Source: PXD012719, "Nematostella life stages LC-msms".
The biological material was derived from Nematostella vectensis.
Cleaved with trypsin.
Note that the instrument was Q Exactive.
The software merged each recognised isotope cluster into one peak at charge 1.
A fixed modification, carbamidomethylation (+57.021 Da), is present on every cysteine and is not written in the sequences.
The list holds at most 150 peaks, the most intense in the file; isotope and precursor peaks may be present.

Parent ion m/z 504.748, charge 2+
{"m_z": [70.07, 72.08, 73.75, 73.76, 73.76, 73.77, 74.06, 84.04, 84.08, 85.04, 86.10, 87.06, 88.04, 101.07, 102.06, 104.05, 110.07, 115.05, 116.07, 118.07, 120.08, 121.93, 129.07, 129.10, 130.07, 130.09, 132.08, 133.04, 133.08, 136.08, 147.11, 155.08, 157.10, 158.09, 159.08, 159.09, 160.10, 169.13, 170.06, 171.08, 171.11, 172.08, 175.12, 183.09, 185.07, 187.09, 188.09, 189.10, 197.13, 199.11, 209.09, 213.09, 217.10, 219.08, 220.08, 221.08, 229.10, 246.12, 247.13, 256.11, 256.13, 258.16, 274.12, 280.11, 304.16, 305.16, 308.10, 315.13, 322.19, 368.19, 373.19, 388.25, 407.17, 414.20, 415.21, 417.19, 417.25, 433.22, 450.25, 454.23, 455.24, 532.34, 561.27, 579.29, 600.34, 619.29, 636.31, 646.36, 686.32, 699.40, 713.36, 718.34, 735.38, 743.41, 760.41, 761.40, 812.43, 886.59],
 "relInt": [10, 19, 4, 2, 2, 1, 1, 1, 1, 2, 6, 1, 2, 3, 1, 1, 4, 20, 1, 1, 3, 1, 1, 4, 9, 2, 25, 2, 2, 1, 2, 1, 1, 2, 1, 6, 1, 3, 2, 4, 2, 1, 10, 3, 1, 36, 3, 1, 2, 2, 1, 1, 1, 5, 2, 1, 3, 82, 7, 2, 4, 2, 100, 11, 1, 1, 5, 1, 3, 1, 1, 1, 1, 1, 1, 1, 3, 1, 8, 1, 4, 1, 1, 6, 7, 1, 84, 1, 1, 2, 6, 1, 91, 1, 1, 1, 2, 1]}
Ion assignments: 175.12 = y1, 322.19 = y2, 450.25 = y3, 579.29 = y4, 636.31 = y5, 735.38 = y6, 368.19 = y6++, 274.12 = b2, 373.19 = b3, 158.09 = y1-NH3, 305.16 = y2-NH3, 433.22 = y3-NH3, 619.29 = y5-NH3, 256.11 = b2-H2O, 246.12 = a2, 129.10 = int VG-CO, 157.10 = int VG, 315.13 = int GEQ, 414.20 = int VGEQ, 72.08 = V immonium, 84.04 = E-H2O immonium, 101.07 = Q immonium, 102.06 = E immonium, 120.08 = F immonium, 159.09 = W immonium, 160.10 = W immonium 13C, 247.13 = a2 13C
Interpretation: SWVGEQFR 0.99
Modifications: none | Chemical formula: C46H65N13O13 | Calculated monoisotopic mass: 1007.4825 Da | Matched intensity: 65% | Cleavages seen: 6 of 7 | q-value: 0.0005 | Species: Nematostella vectensis | Precursor neutral mass: 1007.481 Da